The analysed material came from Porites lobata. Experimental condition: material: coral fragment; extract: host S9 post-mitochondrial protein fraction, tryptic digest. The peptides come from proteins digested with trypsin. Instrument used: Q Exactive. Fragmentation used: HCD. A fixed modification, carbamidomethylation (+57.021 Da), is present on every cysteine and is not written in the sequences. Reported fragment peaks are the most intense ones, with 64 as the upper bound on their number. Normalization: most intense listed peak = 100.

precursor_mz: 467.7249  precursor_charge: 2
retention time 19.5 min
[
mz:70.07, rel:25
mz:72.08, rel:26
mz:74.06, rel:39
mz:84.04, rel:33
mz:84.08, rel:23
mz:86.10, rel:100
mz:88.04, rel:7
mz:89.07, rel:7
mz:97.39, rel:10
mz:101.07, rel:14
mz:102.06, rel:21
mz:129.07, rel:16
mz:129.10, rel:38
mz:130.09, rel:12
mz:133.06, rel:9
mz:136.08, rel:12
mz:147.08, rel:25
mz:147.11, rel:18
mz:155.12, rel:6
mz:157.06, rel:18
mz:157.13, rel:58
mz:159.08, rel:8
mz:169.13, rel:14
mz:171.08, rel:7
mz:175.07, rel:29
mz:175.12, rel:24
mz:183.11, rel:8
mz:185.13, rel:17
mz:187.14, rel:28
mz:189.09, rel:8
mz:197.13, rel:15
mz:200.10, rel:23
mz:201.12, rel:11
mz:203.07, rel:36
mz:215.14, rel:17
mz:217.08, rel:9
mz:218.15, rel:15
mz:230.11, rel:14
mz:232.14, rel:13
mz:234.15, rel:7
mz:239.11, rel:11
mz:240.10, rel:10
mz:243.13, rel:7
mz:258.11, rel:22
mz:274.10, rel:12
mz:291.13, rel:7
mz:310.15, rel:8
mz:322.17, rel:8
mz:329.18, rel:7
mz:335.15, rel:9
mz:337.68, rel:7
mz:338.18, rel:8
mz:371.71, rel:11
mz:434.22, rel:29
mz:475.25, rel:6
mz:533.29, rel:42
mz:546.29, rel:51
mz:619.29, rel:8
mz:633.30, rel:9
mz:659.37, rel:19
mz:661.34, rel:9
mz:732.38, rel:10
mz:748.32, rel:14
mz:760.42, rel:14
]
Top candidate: SDAQVVCR
Est. probability: 99%
Lower-ranked matches: none
Modified residues: only the fixed ones
Formula: C36H63N13O14S
Calculated mass: 933.4338 Da
Share of listed intensity explained: 24%
Backbone bonds with an ion: 6 of 7
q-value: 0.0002
Source protein: SRCR domain-containing protein (PLOB_00030775, A0ABN8MU54)
Measured neutral mass: 933.435 Da
Stretches of unproven order: S1-D2
Peak assignments:
[
mz:70.07, rel:25, ann:n/a
mz:72.08, rel:26, ann:V immonium
mz:74.06, rel:39, ann:n/a
mz:84.04, rel:33, ann:Q-NH3 immonium
mz:84.08, rel:23, ann:n/a
mz:86.10, rel:100, ann:n/a
mz:88.04, rel:7, ann:D immonium
mz:89.07, rel:7, ann:n/a
mz:97.39, rel:10, ann:n/a
mz:101.07, rel:14, ann:Q immonium
mz:102.06, rel:21, ann:n/a
mz:129.07, rel:16, ann:n/a
mz:129.10, rel:38, ann:n/a
mz:130.09, rel:12, ann:n/a
mz:133.06, rel:9, ann:n/a
mz:136.08, rel:12, ann:n/a
mz:147.08, rel:25, ann:n/a
mz:147.11, rel:18, ann:n/a
mz:155.12, rel:6, ann:n/a
mz:157.06, rel:18, ann:n/a
mz:157.13, rel:58, ann:n/a
mz:159.08, rel:8, ann:n/a
mz:169.13, rel:14, ann:n/a
mz:171.08, rel:7, ann:n/a
mz:175.07, rel:29, ann:a2
mz:175.12, rel:24, ann:y1
mz:183.11, rel:8, ann:n/a
mz:185.13, rel:17, ann:n/a
mz:187.14, rel:28, ann:n/a
mz:189.09, rel:8, ann:n/a
mz:197.13, rel:15, ann:n/a
mz:200.10, rel:23, ann:n/a
mz:201.12, rel:11, ann:n/a
mz:203.07, rel:36, ann:b2
mz:215.14, rel:17, ann:n/a
mz:217.08, rel:9, ann:n/a
mz:218.15, rel:15, ann:n/a
mz:230.11, rel:14, ann:n/a
mz:232.14, rel:13, ann:n/a
mz:234.15, rel:7, ann:n/a
mz:239.11, rel:11, ann:n/a
mz:240.10, rel:10, ann:n/a
mz:243.13, rel:7, ann:n/a
mz:258.11, rel:22, ann:n/a
mz:274.10, rel:12, ann:b3
mz:291.13, rel:7, ann:n/a
mz:310.15, rel:8, ann:n/a
mz:322.17, rel:8, ann:n/a
mz:329.18, rel:7, ann:n/a
mz:335.15, rel:9, ann:y2
mz:337.68, rel:7, ann:n/a
mz:338.18, rel:8, ann:n/a
mz:371.71, rel:11, ann:n/a
mz:434.22, rel:29, ann:y3
mz:475.25, rel:6, ann:n/a
mz:533.29, rel:42, ann:y4
mz:546.29, rel:51, ann:n/a
mz:619.29, rel:8, ann:n/a
mz:633.30, rel:9, ann:n/a
mz:659.37, rel:19, ann:n/a
mz:661.34, rel:9, ann:y5
mz:732.38, rel:10, ann:y6
mz:748.32, rel:14, ann:n/a
mz:760.42, rel:14, ann:n/a
]